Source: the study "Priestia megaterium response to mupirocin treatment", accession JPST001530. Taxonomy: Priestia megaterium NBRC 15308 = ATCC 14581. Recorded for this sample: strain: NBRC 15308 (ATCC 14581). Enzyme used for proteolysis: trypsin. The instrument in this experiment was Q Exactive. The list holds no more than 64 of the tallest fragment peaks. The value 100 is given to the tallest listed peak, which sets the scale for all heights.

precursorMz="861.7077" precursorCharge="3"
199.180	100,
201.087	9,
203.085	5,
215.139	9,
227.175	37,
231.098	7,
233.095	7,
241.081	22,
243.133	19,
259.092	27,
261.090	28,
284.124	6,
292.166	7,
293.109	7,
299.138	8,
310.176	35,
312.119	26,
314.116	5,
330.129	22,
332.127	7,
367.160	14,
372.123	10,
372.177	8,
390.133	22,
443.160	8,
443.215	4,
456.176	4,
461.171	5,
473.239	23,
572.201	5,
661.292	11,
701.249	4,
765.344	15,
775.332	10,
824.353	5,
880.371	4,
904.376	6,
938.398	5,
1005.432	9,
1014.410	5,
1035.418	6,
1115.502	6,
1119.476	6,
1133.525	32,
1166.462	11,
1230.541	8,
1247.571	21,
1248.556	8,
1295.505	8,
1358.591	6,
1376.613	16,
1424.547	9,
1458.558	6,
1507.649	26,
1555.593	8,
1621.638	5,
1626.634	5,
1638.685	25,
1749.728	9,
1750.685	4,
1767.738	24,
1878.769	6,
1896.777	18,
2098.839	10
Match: LLEEAMEEMMENPRDYEYYK - very strong, 99%
Modifications: none; Elemental formula: C112H167N25O39S3; Calculated mass: 2582.1015 Da; Bonds covered: 14 of 19; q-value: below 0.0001; Protein match: SpoOM family protein (BG04_5522, A0A0B6ASE9); Location: 226-245; Protein's organism: Priestia megaterium; Precursor neutral mass: 2582.101 Da; Order not shown by the fragments: P13-R14, Y16-E17, Y19-K20
Identified fragments: [(199.18, "a_2"), (201.09, "EA internal"), (203.09, "AM internal"), (215.14, "LE-CO internal"), (227.18, "b_2"), (231.10, "EE-CO internal"), (233.10, "ME-CO internal"), (241.08, "EE-H2O internal"), (243.13, "LE internal"), (259.09, "EE internal"), (261.09, "ME internal"), (292.17, "y_2-H2O"), (310.18, "y_2"), (312.12, "EEA-H2O internal"), (314.12, "EAM-H2O internal"), (330.13, "EEA internal"), (332.13, "EAM internal"), (372.12, "MEE-H2O internal"), (372.18, "LEE internal"), (390.13, "MEE internal"), (443.22, "LEEA internal"), (456.18, "YEY internal"), (461.17, "EEAM internal"), (473.24, "y_3"), (661.29, "PRDYE internal"), (765.34, "y_5"), (824.35, "PRDYEY internal"), (880.37, "y_6"), (1014.41, "y_15++"), (1133.53, "y_8"), (1230.54, "y_9-NH3"), (1247.57, "y_9"), (1358.59, "y_10-H2O"), (1376.61, "y_10"), (1507.65, "y_11"), (1638.69, "y_12"), (1749.73, "y_13-H2O"), (1767.74, "y_13"), (1878.77, "y_14-H2O"), (1896.78, "y_14"), (2098.84, "y_16")]